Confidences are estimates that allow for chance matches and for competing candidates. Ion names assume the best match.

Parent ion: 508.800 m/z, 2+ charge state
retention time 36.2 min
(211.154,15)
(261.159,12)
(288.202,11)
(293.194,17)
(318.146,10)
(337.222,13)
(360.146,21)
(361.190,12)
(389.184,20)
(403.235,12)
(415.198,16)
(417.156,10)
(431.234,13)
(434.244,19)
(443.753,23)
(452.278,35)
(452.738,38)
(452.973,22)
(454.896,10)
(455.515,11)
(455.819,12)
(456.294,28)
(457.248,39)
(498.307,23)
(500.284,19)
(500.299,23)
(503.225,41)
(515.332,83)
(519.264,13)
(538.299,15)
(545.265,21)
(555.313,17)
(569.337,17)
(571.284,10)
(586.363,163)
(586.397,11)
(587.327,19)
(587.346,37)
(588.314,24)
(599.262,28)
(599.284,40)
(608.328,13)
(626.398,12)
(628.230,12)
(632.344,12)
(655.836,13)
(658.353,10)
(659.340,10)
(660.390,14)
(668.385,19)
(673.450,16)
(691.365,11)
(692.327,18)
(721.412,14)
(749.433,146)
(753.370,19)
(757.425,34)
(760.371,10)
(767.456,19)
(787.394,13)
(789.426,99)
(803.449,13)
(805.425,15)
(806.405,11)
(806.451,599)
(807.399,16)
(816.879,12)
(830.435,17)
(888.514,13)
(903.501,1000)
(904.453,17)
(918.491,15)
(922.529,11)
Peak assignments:
- 288.202: y2 +IR
- 515.332: y4 +NL
- 586.363: y5 +A
- 749.433: y6 +Y
- 806.451: y7 +G
- 903.501: y8 +P
- 431.234: b4
- 498.307: y4-NH3
- 569.337: y5-NH3
- 789.426: y7-NH3
- 599.284: b6-NH3
- 403.235: a4
- 500.284: precursor-NH3++
- 318.146: internal PGY
- 389.184: internal PGYA
- 503.225: internal PGYAN
Top hit: LPGYANLIR
Certainty: 0.99
PTMs: none; Molecular formula: C47H77N13O12; Calculated mass: 1015.5815 Da; Backbone bonds with an ion: 6 of 8; Source protein: histidine kinase (phyK, A0A0H3CDH4); Precursor neutral mass: 1015.585 Da; Order not shown by the fragments: N6-L7, I8-R9

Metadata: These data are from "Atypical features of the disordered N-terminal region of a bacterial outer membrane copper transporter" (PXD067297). Derived from Caulobacter vibrioides NA1000. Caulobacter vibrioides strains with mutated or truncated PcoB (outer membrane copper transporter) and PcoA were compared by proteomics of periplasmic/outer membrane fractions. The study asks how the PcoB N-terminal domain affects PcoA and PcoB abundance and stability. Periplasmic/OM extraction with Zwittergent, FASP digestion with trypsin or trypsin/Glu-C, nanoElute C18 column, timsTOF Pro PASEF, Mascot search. Digestion enzyme: trypsin. For these measurements the instrument was timsTOF Pro.